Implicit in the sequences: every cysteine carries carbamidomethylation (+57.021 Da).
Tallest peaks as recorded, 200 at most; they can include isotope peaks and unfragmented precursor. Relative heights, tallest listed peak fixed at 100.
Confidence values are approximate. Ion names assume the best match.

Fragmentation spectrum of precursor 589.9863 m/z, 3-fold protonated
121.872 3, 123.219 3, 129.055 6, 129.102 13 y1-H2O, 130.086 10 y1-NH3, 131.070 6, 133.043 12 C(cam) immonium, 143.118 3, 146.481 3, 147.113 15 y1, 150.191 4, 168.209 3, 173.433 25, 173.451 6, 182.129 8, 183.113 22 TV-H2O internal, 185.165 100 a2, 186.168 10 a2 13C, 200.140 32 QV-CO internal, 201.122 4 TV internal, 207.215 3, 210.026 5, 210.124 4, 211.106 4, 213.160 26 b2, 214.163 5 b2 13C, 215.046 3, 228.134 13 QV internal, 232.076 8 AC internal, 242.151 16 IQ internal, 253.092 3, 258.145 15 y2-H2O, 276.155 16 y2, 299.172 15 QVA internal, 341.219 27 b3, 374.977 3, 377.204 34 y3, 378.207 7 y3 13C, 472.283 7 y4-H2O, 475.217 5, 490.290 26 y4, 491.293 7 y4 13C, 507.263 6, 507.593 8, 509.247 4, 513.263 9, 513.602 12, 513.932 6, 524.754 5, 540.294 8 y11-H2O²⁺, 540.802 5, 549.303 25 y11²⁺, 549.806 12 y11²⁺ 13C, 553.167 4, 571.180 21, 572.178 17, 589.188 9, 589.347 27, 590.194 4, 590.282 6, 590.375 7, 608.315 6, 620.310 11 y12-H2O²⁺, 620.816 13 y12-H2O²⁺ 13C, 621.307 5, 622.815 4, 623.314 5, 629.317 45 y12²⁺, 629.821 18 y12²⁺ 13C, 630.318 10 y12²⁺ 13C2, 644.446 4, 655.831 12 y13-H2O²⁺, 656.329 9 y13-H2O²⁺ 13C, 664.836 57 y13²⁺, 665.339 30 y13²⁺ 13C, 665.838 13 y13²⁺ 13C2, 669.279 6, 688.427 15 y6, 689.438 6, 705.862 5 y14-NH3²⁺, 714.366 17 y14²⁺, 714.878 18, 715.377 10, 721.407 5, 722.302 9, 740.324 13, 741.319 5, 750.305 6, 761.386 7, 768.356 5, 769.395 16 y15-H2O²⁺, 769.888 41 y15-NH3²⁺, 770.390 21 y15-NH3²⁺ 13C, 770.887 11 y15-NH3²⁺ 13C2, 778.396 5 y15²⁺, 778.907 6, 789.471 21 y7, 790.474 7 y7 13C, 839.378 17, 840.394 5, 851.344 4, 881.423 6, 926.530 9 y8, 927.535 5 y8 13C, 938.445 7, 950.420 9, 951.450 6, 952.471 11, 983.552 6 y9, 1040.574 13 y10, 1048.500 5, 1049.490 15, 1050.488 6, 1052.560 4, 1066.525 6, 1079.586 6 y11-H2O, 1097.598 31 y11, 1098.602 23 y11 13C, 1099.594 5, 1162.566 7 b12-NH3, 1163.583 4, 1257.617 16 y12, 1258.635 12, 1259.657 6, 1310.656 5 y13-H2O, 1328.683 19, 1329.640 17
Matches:
* VIQVACGGGHTVVLTEK, probability 0.99
Modified residues: only the fixed ones
Mass error: +1.2 ppm
Share of listed intensity explained: 65%
Bond coverage: 14 of 16

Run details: The analysed material came from Mus musculus. Conditions of this sample: material: testis lysate; treatment: SLX/SLXL1 antibody immunoprecipitation. The peptides result from digestion with trypsin. Fragment ions were generated by HCD.